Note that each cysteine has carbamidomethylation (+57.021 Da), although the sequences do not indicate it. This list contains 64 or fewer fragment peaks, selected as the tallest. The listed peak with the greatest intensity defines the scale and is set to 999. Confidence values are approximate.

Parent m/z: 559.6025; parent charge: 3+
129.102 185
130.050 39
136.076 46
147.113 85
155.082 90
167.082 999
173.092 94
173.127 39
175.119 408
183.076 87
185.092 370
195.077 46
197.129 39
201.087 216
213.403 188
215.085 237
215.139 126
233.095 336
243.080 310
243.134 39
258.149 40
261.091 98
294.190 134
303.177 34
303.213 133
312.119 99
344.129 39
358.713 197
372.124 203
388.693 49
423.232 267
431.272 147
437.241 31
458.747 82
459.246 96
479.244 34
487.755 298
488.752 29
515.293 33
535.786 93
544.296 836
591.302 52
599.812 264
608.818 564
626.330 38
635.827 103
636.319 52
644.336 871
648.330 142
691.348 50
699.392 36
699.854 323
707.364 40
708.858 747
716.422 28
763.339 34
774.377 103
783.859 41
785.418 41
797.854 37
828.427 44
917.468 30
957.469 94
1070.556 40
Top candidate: EMEAELEEERKQR
Confidence: 99%
Modified residues: none
Molecular formula: C67H113N21O27S
Mass error: +1.3 ppm
Bond coverage: 12 of 12
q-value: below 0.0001
Protein: Myosin motor domain-containing protein (DPMN_026642, A0A9D4RDQ0)
Protein positions: 1493-1505
Neutral mass: 1675.786 Da
Order not fixed by the main ion series: none
Ions assigned:
m/z 175.119: y1 +R
m/z 303.177: y2 +Q
m/z 431.272: y3 +K
m/z 294.190: y4²⁺ +R
m/z 716.422: y5 +E
m/z 358.713: y5²⁺
m/z 423.232: y6²⁺ +E
m/z 487.755: y7²⁺ +E
m/z 544.296: y8²⁺ +L
m/z 608.818: y9²⁺ +E
m/z 644.336: y10²⁺ +A
m/z 708.858: y11²⁺ +E
m/z 774.377: y12²⁺ +M
m/z 261.091: b2 +EM
m/z 699.392: y5-NH3
m/z 828.427: y6-NH3
m/z 957.469: y7-NH3
m/z 479.244: y7-NH3²⁺
m/z 1070.556: y8-NH3
m/z 535.786: y8-NH3²⁺
m/z 599.812: y9-H2O²⁺
m/z 635.827: y10-NH3²⁺
m/z 699.854: y11-H2O²⁺
m/z 243.080: b2-H2O
m/z 372.124: b3-H2O
m/z 233.095: a2
m/z 173.092: int EA-CO
m/z 183.076: int EA-H2O
m/z 201.087: int EA
m/z 215.139: int EL-CO
m/z 243.134: int EL

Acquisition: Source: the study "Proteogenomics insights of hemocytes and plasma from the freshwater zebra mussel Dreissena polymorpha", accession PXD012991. Sampled organism(s): Dreissena polymorpha. Enzyme used for proteolysis: trypsin. The instrument was Q Exactive.